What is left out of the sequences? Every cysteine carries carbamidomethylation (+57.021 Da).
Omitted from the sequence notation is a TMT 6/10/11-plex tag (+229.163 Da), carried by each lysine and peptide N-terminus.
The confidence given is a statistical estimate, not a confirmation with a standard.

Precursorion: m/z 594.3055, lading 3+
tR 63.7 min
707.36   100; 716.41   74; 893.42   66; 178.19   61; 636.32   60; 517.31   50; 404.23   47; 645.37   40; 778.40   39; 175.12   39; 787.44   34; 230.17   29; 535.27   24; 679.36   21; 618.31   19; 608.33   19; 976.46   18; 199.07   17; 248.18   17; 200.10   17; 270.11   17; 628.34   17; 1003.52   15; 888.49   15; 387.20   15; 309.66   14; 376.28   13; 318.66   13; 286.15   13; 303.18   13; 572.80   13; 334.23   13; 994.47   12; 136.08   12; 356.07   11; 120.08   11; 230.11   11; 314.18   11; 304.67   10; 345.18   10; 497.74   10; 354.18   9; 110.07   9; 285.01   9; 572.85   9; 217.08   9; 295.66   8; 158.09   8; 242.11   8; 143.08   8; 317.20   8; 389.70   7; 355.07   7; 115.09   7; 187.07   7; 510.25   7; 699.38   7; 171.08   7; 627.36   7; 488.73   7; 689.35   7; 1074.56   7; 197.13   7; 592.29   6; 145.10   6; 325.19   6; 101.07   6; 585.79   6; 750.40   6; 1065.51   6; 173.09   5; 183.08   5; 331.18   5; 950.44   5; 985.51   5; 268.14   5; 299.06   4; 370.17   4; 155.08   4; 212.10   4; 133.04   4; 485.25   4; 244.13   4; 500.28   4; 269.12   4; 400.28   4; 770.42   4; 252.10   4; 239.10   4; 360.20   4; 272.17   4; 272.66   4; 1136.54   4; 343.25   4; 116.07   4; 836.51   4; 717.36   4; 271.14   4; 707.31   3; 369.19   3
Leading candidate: SW(diox)TAADTAAQITQR, 90%
Formula: C72[13C]4H122N21[15N]O27
Calculated mass: 1779.8954 Da
Error: -0.4 ppm
Matched intensity: 69%
Bonds covered: 13 of 13
Measured neutral mass: 1779.895 Da
Residues whose order the peaks leave open: none
Identified fragments: 101.07 (imm Q); 115.09 (int(AA-CO)); 143.08 (int(AA)); 145.10 (int(TA-CO)); 155.08 (int(TA-H2O)); 158.09 (y1-NH3+); 173.09 (int(TA)); 175.12 (y1+); 187.07 (int(AD)); 199.07 (int(DT-H2O)); 200.10 (int(AQ)); 212.10 (int(TQ-H2O)); 217.08 (int(DT)); 230.11 (int(TQ)); 230.17 (intact tag); 244.13 (int(TAA)); 271.14 (int(AAQ)); 286.15 (y2-NH3+); 303.18 (y2+); 314.18 (y5-H2O++); 317.20 (b1+); 387.20 (y3-NH3+); 404.23 (y3+); 500.28 (y4-NH3+); 517.31 (y4+); 535.27 (b2+); 608.33 (a3+); 618.31 (b3-H2O+); 627.36 (y5-H2O+); 628.34 (y5-NH3+); 636.32 (b3+); 645.37 (y5+); 679.36 (a4+); 689.35 (b4-H2O+); 699.38 (y6-NH3+); 707.36 (b4+); 716.41 (y6+); 750.40 (a5+); 770.42 (y7-NH3+); 778.40 (b5+); 787.44 (y7+); 888.49 (y8+); 893.42 (b6+); 976.46 (b7-H2O+); 985.51 (y9-H2O+); 994.47 (b7+); 1003.52 (y9+); 1065.51 (b8+); 1074.56 (y10+); 1136.54 (b9+)

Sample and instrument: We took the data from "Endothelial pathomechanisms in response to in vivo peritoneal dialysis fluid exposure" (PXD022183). Source species: Homo sapiens. Digestion of the proteins employed trypsin. Setup: Q Exactive, HCD.